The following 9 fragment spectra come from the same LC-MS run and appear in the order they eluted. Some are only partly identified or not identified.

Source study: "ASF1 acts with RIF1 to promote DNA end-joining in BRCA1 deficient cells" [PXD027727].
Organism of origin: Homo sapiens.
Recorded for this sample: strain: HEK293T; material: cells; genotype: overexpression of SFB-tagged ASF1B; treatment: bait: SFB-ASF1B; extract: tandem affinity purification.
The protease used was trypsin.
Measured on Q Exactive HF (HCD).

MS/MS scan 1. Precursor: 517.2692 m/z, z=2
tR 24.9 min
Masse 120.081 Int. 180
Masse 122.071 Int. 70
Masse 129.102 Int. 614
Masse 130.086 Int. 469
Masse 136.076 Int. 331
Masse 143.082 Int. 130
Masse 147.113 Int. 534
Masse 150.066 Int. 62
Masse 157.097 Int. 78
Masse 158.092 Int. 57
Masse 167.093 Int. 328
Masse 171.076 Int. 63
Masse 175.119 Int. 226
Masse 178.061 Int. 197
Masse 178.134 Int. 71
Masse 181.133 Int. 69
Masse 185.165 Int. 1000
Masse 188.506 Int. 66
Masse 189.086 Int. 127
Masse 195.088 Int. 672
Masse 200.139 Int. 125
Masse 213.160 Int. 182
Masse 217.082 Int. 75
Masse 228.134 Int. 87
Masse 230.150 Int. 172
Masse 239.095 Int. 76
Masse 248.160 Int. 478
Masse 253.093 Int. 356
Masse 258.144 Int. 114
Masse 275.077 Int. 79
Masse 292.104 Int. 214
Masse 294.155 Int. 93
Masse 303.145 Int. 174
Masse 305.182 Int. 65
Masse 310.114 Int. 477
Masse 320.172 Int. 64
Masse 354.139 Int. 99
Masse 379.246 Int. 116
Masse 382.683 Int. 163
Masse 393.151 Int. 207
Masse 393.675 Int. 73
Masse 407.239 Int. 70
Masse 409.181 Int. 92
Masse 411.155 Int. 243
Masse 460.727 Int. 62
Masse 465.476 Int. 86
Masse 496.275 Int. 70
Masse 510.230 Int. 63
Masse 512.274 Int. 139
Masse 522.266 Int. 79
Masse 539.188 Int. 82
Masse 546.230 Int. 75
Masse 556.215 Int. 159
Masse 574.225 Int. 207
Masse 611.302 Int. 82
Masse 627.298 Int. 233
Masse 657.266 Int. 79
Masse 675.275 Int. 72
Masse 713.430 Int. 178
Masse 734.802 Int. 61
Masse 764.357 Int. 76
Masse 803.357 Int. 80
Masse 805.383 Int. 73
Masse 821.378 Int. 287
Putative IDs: none found

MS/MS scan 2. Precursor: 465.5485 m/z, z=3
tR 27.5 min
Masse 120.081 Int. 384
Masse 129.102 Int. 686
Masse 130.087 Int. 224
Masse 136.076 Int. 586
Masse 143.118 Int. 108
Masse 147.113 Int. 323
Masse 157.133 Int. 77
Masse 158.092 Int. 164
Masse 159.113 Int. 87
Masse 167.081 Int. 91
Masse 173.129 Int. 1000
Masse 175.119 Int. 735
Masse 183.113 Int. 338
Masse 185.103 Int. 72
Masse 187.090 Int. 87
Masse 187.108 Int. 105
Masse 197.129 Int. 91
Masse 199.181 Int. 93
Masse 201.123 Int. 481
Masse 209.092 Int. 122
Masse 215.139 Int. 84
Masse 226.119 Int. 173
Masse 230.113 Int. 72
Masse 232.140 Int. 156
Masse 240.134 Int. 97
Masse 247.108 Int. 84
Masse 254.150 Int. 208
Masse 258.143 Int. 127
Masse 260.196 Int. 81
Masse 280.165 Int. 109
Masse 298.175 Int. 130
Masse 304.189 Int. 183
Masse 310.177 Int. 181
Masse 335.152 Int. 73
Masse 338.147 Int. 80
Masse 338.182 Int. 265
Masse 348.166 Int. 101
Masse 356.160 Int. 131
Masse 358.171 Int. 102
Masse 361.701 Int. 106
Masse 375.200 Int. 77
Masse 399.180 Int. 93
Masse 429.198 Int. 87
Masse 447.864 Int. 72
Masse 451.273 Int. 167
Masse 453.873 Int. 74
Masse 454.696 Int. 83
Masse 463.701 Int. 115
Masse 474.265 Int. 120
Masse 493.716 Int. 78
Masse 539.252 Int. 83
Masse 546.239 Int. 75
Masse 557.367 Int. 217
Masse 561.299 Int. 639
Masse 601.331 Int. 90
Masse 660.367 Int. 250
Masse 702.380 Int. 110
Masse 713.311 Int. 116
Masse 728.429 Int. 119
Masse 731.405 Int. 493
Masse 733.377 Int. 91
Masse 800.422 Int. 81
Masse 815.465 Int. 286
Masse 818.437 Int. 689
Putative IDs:
  DKFEEDRIYR and an aluminium ion in place of three protons (+23.958 Da), position not fixed by the fragments (85%)
  something else (15%)
Identified fragments: [(120.081, "imm. F"), (136.076, "imm. Y"), (158.092, "y(1)-17"), (175.119, "y(1)"), (226.119, "b(2)-18"), (304.189, "y(4)^2"), (338.182, "y(2)"), (361.701, "y(5)^2"), (493.716, "y(7)-18^2")]

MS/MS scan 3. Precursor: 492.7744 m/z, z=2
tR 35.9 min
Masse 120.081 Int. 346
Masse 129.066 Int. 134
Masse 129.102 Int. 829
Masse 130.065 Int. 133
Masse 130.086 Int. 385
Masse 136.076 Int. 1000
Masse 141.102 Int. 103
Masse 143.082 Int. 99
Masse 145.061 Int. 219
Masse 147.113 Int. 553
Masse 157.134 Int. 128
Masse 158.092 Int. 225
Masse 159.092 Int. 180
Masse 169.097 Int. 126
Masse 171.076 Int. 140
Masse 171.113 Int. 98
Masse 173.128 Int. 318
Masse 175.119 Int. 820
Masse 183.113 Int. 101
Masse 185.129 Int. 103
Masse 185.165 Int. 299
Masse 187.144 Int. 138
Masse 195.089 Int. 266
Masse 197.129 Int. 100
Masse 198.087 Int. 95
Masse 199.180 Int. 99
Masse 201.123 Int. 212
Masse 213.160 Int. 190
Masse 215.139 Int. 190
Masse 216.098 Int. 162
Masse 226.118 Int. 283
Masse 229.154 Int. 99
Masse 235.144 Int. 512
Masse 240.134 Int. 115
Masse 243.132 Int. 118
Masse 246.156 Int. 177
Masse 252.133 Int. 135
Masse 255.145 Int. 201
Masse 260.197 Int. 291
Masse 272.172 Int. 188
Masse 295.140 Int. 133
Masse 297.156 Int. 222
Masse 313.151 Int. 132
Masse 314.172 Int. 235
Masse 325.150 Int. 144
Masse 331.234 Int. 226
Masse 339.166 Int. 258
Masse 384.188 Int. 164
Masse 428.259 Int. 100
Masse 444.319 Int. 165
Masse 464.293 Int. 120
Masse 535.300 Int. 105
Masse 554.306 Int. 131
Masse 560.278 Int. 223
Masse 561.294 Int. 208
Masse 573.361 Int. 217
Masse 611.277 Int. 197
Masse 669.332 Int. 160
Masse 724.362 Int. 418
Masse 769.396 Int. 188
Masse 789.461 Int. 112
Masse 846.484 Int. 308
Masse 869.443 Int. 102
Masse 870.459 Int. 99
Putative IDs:
  SGN(-nh3)VAELALK (40%)
  something else (60%)
Identified fragments: [(129.102, "y(1)-18"), (130.086, "y(1)-17"), (145.061, "b(2)"), (147.113, "y(1)"), (260.197, "y(2)"), (331.234, "y(3)"), (444.319, "y(4)"), (573.361, "y(5)")]

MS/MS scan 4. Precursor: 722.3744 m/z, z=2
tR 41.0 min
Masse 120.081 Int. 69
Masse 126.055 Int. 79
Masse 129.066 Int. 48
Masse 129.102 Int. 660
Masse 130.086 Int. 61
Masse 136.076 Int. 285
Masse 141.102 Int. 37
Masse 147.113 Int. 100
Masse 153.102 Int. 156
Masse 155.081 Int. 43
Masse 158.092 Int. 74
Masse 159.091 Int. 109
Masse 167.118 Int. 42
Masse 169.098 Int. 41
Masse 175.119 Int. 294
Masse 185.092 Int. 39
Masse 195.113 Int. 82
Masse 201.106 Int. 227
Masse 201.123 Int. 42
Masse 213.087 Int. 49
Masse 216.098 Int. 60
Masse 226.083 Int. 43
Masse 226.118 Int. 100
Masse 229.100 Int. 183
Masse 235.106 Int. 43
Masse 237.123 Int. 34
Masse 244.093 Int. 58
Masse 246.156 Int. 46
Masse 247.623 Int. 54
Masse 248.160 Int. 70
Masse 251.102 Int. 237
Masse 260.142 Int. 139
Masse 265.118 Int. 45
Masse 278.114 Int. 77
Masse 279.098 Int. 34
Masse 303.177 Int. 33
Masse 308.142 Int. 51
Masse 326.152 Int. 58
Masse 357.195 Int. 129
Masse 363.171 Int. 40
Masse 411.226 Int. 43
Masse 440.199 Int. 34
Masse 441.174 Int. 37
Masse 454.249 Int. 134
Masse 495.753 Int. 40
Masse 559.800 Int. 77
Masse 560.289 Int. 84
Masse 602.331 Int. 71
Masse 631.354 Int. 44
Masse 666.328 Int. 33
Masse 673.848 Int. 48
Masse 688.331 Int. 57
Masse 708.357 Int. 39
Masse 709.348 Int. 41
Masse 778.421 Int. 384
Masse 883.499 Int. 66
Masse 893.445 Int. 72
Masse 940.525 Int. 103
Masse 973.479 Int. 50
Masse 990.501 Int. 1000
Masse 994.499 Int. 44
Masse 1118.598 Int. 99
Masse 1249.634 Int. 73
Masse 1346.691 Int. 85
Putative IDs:
  PPMKPDFSQLQR (99%)
Identified fragments: [(120.081, "imm. F"), (158.092, "y(1)-17"), (167.118, "a(2)"), (175.119, "y(1)"), (185.092, "internal PD-28"), (195.113, "b(2)"), (201.106, "internal PM-28"), (213.087, "internal PD"), (216.098, "internal SQ"), (229.100, "internal PM"), (235.106, "internal FS"), (260.142, "internal MK"), (303.177, "y(2)"), (308.142, "b(3)-18"), (326.152, "b(3)"), (357.195, "internal PMK"), (454.249, "b(4)"), (495.753, "y(8)^2"), (559.800, "y(9)^2"), (631.354, "y(5)"), (666.328, "b(6)"), (673.848, "y(11)^2"), (688.331, "internal PDFSQL"), (778.421, "y(6)"), (893.445, "y(7)"), (973.479, "y(8)-17"), (990.501, "y(8)"), (1118.598, "y(9)"), (1249.634, "y(10)"), (1346.691, "y(11)")]

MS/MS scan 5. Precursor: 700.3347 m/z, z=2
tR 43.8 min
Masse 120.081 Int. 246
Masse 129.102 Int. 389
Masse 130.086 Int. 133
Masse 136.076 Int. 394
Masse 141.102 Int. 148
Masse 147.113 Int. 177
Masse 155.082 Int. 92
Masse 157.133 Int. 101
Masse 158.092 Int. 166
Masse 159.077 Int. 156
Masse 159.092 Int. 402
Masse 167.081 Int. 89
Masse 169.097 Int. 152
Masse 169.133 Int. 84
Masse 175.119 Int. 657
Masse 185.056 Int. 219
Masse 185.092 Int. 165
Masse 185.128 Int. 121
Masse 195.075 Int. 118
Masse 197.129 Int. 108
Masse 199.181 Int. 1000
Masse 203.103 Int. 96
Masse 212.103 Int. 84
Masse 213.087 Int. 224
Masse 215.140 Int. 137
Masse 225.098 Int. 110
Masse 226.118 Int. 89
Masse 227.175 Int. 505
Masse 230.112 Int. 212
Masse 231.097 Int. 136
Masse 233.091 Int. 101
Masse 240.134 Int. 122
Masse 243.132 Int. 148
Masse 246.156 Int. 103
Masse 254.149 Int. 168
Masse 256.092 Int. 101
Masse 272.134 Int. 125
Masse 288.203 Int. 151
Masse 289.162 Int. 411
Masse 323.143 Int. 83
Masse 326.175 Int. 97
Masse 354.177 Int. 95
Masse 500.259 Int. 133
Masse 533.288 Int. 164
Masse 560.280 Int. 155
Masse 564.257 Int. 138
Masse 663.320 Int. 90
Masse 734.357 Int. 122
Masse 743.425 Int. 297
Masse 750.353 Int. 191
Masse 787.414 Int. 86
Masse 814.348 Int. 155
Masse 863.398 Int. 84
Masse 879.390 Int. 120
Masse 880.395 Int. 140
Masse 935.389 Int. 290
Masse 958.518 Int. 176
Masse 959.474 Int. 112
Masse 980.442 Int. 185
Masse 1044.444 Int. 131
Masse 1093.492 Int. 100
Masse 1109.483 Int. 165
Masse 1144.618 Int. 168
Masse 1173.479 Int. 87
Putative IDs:
  LLETESFQM(diox)NR (75%)
  something else (25%)
Identified fragments: [(120.081, "imm. F"), (158.092, "y(1)-17"), (175.119, "y(1)"), (199.181, "a(2)"), (227.175, "b(2)"), (272.134, "y(2)-17"), (289.162, "y(2)"), (814.348, "y(6)"), (1044.444, "y(8)"), (1093.492, "b(9)-18"), (1173.479, "y(9)")]

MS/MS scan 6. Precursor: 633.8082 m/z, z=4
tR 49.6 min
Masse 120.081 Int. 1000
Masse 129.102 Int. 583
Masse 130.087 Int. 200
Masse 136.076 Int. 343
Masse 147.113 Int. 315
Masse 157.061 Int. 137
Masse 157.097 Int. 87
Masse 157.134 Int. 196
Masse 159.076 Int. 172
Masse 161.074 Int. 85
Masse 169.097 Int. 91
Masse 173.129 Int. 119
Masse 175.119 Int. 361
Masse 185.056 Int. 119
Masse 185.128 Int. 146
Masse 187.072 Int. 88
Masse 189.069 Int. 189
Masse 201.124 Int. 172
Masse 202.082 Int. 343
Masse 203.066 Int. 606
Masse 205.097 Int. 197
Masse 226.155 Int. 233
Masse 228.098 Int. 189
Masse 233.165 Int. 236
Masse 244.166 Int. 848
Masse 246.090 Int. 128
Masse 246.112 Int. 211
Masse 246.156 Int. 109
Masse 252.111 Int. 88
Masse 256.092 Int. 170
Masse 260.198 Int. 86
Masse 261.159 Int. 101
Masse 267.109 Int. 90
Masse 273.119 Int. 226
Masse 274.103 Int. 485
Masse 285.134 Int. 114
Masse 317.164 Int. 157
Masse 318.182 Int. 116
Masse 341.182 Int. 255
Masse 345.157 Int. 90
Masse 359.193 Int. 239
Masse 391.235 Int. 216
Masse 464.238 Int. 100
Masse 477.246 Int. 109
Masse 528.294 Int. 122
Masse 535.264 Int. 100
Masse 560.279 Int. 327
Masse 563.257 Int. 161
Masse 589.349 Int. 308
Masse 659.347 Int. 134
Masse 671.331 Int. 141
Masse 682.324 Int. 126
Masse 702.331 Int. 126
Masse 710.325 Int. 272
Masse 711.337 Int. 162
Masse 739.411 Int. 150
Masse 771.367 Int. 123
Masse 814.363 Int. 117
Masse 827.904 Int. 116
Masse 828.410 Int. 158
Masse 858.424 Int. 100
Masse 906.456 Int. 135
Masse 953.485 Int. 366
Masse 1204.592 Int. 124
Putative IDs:
  SN(deam)AIFGMGVLAEHGGHPAQEHFPK (85%)
  something else (15%)
Identified fragments: [(120.081, "imm. F"), (129.102, "y(1)-18"), (130.087, "y(1)-17"), (147.113, "y(1)"), (185.056, "b(2)-18"), (203.066, "b(2)"), (226.155, "y(2)-18"), (244.166, "y(2)"), (246.090, "internal GMG"), (246.112, "a(3)"), (252.111, "internal HGG"), (256.092, "b(3)-18"), (274.103, "b(3)"), (318.182, "internal IFG"), (345.157, "internal GMGV"), (391.235, "y(3)"), (477.246, "y(8)^2"), (528.294, "y(4)"), (563.257, "internal PAQEH"), (671.331, "y(12)^2"), (710.325, "internal PAQEHF"), (771.367, "y(14)^2"), (827.904, "y(15)^2"), (828.410, "y(15)^2+i"), (953.485, "y(8)"), (1204.592, "y(11)")]

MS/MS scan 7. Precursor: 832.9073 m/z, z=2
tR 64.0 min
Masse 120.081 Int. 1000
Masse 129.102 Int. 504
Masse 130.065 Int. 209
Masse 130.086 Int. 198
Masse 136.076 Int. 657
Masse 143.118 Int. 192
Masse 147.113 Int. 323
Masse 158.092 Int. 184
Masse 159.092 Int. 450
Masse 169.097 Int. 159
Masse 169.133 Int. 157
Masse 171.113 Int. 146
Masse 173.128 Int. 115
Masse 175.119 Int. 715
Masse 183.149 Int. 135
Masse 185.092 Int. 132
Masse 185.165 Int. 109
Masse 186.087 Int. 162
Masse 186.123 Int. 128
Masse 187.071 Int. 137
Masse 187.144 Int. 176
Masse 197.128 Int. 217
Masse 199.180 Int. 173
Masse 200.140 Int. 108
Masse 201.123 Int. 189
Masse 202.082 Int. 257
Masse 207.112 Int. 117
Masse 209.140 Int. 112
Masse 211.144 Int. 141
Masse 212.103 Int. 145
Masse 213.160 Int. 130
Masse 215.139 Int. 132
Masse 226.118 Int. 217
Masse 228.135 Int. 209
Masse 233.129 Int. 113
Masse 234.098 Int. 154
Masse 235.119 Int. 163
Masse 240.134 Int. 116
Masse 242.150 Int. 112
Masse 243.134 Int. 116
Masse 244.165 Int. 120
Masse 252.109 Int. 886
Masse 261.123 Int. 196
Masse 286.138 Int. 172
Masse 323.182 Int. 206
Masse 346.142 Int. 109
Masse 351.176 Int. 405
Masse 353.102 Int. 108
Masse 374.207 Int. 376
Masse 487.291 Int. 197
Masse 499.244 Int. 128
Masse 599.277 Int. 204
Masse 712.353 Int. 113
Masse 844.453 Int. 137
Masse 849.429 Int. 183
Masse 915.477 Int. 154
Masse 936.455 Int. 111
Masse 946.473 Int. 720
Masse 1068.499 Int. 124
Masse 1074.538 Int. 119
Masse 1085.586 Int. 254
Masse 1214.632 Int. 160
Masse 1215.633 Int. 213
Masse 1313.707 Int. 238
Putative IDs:
  FSENLQPHISSYSR (85%)
  something else (15%)
Identified fragments: [(120.081, "imm. F"), (136.076, "imm. Y"), (158.092, "y(1)-17"), (175.119, "y(1)"), (207.112, "a(2)"), (346.142, "b(3)-18"), (599.277, "y(5)"), (712.353, "y(6)"), (849.429, "y(7)"), (946.473, "y(8)"), (1074.538, "y(9)")]

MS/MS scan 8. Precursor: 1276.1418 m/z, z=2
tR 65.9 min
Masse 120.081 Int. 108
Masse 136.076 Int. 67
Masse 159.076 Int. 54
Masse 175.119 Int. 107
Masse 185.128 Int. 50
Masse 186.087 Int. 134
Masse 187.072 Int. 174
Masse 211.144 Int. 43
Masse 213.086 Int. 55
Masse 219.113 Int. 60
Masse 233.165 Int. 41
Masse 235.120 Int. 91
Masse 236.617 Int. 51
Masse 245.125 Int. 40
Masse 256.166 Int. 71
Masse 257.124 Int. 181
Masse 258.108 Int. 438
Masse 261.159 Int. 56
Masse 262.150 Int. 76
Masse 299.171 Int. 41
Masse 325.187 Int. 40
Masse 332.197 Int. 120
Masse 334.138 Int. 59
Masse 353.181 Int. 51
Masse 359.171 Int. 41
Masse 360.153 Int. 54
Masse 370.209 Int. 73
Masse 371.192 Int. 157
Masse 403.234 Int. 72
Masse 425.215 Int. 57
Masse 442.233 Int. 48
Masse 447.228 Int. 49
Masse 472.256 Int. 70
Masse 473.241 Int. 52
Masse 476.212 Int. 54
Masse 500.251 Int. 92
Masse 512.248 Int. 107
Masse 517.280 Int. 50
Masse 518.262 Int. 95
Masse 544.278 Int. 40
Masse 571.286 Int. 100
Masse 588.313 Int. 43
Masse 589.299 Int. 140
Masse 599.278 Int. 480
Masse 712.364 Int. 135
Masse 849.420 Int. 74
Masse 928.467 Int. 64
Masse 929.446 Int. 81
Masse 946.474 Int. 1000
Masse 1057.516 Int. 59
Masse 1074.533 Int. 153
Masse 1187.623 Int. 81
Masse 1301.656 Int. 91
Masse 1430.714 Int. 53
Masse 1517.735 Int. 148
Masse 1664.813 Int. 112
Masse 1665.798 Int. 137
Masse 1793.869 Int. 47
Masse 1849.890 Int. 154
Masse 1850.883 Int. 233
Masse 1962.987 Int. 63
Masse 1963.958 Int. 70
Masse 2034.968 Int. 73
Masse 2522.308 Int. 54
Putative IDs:
  N(deam)AALFALGQFSENLQPHISSYSR (50%)
  NAALFALGQFSENLQPHISSYSR with an M+1 precursor (35%)
  NAALFALGQ(deam)FSENLQPHISSYSR (10%)
Identified fragments, taking the likeliest candidate: [(120.081, "imm. F"), (136.076, "imm. Y"), (159.076, "a(2)"), (175.119, "y(1)"), (185.128, "internal AL"), (186.087, "internal GQ"), (187.072, "b(2)"), (219.113, "internal FA"), (233.165, "internal LF-28"), (235.120, "internal PH"), (245.125, "y(2)-17"), (256.166, "internal AAL"), (258.108, "b(3)"), (261.159, "internal LF"), (262.150, "y(2)"), (299.171, "internal LGQ"), (332.197, "internal ALF"), (353.181, "b(4)-18"), (370.209, "internal ALGQ"), (371.192, "b(4)"), (403.234, "internal AALF"), (425.215, "y(3)"), (500.251, "b(5)-18"), (512.248, "y(4)"), (518.262, "b(5)"), (571.286, "b(6)-18"), (589.299, "b(6)"), (599.278, "y(5)"), (712.364, "y(6)"), (849.420, "y(7)"), (928.467, "y(8)-18"), (929.446, "y(8)-17"), (946.474, "y(8)"), (1057.516, "y(9)-17"), (1074.533, "y(9)"), (1187.623, "y(10)"), (1301.656, "y(11)"), (1430.714, "y(12)"), (1517.735, "y(13)"), (1664.813, "y(14)"), (1849.890, "y(16)"), (1850.883, "y(16)+i"), (1962.987, "y(17)")]

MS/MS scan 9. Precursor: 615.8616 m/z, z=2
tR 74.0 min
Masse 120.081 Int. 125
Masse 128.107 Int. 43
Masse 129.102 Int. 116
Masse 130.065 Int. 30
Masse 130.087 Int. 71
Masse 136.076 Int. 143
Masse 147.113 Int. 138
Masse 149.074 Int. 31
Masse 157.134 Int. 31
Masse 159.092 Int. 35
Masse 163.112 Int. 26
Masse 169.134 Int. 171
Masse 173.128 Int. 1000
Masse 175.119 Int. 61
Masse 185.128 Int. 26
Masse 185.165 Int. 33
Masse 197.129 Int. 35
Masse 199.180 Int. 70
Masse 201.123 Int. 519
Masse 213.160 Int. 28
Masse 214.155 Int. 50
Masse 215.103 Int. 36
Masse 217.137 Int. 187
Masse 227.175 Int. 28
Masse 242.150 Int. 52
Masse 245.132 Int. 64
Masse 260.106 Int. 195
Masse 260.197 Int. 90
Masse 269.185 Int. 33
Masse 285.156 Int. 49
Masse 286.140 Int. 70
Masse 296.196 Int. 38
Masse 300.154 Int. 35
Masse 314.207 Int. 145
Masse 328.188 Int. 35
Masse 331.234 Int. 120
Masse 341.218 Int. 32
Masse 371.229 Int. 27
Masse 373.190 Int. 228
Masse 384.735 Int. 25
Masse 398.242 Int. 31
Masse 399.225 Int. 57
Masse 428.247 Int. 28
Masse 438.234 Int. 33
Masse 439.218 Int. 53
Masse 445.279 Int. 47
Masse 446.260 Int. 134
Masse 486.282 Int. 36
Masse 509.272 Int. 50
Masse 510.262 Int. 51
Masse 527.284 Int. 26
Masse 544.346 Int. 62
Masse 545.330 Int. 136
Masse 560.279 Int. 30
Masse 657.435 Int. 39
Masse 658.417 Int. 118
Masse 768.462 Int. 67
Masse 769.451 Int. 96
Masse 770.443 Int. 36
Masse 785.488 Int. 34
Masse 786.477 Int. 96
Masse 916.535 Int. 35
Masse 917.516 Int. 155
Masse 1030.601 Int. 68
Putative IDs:
  SIIMQIVN(deam)ALK (95%)
Identified fragments: [(129.102, "y(1)-18"), (130.087, "y(1)-17"), (147.113, "y(1)"), (157.134, "internal AL-28"), (173.128, "a(2)"), (185.128, "internal AL"), (185.165, "internal IV-28"), (199.180, "internal II-28"), (201.123, "b(2)"), (213.160, "internal IV"), (214.155, "internal QI-28"), (215.103, "internal VN(deam)"), (217.137, "internal IM-28"), (227.175, "internal II"), (242.150, "internal QI"), (245.132, "internal IM"), (260.106, "internal MQ"), (260.197, "y(2)"), (286.140, "internal VN(deam)A"), (296.196, "b(3)-18"), (300.154, "internal N(deam)AL"), (314.207, "b(3)"), (328.188, "internal IVN(deam)"), (331.234, "y(3)"), (341.218, "internal QIV"), (373.190, "internal IMQ"), (399.225, "internal IVN(deam)A"), (428.247, "y(4)-18"), (446.260, "y(4)"), (545.330, "y(5)"), (658.417, "y(6)"), (769.451, "y(7)-17"), (786.477, "y(7)"), (917.516, "y(8)"), (1030.601, "y(9)")]